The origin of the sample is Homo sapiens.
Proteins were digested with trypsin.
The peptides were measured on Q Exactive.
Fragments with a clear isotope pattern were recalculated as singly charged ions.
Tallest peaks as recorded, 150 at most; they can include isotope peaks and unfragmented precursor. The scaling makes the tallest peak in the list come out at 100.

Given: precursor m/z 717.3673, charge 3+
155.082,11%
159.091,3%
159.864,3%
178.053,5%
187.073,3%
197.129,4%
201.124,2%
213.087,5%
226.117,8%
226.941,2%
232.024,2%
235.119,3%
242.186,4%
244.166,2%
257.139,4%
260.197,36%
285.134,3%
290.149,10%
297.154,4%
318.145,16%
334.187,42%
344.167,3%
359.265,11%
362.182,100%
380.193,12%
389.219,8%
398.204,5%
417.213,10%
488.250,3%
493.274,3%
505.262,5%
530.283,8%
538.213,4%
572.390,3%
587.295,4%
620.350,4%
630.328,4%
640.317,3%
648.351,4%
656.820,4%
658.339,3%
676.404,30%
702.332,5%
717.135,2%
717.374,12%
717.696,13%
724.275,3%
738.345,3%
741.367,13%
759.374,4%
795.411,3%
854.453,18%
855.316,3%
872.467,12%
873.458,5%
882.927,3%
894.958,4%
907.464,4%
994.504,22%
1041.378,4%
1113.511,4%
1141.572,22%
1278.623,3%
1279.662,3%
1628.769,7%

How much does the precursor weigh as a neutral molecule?
From (m/z − 1.00728) × 3 we get 2149.080 Da.

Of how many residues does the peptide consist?
Length: 20 residues.

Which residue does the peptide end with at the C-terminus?
Lysine [K].

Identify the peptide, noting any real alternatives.
(pyro)-QLHPAGATIHFSC(cam)APGYVLK
Assignment confidence: very strong

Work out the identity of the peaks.
m/z 155.082: internal PG
m/z 197.129: a2
m/z 226.117: internal PAG
m/z 235.119: internal HP
m/z 242.186: y2-18
m/z 257.139: internal HF-28
m/z 260.197: y2
m/z 285.134: internal HF
m/z 297.154: internal PAGA
m/z 318.145: internal PGY
m/z 334.187: a3
m/z 344.167: b3-18
m/z 359.265: y3
m/z 362.182: b3
m/z 380.193: b8(2+)
m/z 398.204: internal PAGAT
m/z 417.213: internal PGYV
m/z 505.262: b10(2+)
m/z 587.295: b6
m/z 640.317: b7-18
m/z 658.339: b7
m/z 676.404: y6
m/z 702.332: b13(2+)
m/z 741.367: b8-18
m/z 759.374: b8
m/z 854.453: b9-18
m/z 872.467: b9
m/z 894.958: y17(2+)
m/z 907.464: y8
m/z 994.504: y9
m/z 1141.572: y10
m/z 1278.623: y11
m/z 1628.769: b16

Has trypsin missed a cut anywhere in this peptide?
No, none.

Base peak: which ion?
The m/z 362.182 peak is b3, meaning the first 3 residues (QLH), charge 1+.

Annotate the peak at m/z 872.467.
Assignment for m/z 872.467: b9, i.e. the first 9 residues (QLHPAGATI), charge 1+.